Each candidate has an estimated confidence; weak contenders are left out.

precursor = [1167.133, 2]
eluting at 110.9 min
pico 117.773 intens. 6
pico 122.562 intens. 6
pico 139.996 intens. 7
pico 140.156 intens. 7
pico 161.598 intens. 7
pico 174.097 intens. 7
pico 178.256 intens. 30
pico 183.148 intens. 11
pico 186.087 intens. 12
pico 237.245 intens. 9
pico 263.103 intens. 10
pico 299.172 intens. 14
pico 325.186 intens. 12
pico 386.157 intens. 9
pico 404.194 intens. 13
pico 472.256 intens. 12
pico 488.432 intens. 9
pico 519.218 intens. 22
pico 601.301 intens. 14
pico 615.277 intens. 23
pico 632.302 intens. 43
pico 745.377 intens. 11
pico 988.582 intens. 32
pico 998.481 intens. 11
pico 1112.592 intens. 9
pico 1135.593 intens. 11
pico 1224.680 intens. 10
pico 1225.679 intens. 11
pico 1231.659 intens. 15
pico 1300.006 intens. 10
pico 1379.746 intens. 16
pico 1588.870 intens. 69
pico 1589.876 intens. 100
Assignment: NAIDFAIPLFNEPQTALLFAK
Estimated confidence: highly likely, 90%
Mods: none
Theoretical neutral mass: 2332.2467 Da
Residues whose order the peaks leave open: N1-A2, D4-A6, P8-F10, N11-E12, P13-K21
Explained peaks:
186.087: b2+
299.172: b3+
472.256: PLFN internal
601.301: PLFNE internal
615.277: b6-NH3+
632.302: b6+
745.377: b7+
988.582: y9+
1231.659: y11+
1588.870: y14+
1589.876: y14+ M+1

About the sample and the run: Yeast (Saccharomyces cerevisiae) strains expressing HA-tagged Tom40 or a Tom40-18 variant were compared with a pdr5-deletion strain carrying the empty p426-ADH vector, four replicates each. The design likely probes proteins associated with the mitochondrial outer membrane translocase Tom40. The sample: organism: Saccharomyces cerevisiae. The digest was prepared with trypsin. Fragmentation mode: HCD.